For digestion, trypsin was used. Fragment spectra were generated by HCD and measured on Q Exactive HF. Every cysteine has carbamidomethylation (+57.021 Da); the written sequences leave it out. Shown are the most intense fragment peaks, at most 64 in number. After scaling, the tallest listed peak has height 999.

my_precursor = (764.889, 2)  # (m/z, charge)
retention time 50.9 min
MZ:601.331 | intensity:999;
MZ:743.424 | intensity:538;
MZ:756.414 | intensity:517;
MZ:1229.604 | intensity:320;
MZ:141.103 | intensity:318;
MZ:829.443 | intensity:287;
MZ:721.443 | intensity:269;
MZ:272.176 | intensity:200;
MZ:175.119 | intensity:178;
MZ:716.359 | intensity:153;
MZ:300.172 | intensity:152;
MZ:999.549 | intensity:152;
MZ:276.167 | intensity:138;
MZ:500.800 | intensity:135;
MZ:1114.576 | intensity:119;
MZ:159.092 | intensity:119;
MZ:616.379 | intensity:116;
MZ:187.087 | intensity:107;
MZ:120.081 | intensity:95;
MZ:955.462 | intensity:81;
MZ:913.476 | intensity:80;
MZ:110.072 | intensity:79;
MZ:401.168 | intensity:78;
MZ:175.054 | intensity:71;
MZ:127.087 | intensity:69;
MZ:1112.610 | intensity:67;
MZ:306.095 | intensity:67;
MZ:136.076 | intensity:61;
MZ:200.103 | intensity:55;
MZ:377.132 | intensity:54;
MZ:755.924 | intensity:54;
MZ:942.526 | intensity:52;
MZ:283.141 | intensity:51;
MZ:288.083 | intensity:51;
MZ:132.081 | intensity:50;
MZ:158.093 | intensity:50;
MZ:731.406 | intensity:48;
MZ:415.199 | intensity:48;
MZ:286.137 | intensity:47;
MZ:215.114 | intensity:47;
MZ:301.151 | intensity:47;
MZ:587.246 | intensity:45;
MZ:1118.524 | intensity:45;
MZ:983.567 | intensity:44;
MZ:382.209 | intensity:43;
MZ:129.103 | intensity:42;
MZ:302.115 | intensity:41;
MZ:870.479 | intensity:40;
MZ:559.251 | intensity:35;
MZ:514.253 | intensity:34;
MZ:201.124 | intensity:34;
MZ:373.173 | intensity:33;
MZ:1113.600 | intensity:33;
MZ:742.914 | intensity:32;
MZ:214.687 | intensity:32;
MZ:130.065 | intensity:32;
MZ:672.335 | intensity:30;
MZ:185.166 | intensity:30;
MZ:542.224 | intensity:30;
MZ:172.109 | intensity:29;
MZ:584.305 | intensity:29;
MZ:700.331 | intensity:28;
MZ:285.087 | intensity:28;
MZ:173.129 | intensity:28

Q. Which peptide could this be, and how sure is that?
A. {"LWDDGIIDPVETR": "99%"}

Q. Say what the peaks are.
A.
175.119: y1
276.167: y2
601.331: y5
716.359: y6
829.443: y7
942.526: y8
999.549: y9
1114.576: y10
1229.604: y11
300.172: b2
415.199: b3
587.246: b5
700.331: b6
158.093: y1-NH3
584.305: y5-NH3
272.176: a2
559.251: a5
672.335: a6
288.083: DDG internal
302.115: WD internal
401.168: DDGI internal
159.092: Imm-W